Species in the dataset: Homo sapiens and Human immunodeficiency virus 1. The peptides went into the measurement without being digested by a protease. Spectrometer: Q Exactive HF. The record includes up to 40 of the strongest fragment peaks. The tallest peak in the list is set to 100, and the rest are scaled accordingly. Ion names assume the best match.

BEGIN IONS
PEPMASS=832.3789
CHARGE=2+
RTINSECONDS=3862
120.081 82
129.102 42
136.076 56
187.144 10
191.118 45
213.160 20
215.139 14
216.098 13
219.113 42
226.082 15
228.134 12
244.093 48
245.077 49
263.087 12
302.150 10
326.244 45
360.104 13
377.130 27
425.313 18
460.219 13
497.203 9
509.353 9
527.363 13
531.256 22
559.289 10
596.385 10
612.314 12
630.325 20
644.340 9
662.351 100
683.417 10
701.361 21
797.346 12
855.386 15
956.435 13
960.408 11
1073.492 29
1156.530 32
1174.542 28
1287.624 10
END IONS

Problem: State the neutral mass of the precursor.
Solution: It is 1662.743 Da, since (m/z − 1.00728) × 2 gives that value.

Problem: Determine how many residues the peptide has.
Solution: Length: 14 residues.

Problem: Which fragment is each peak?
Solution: 120.081 immonium F, 136.076 immonium Y, 245.077 y2-H2O, 244.093 int(NE), 191.118 a2, 219.113 b2, 1156.530 b10-H2O, 1073.492 b9, 1174.542 b10, 377.130 y3, 226.082 int(NE-H2O), 215.139 int(LT), 360.104 y3-NH3, 216.098 int(NE-CO), 228.134 int(LN), 263.087 y2, 797.346 b7, 960.408 b8, 1287.624 b11, 187.144 int(LT-CO), 497.203 b4

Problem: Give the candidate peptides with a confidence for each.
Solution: FAYDGKDYLTLNED (firm, 99%)

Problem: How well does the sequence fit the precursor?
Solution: The calculated m/z is 832.3779, so the error is +1.2 ppm.

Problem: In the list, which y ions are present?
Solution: y2 and y3.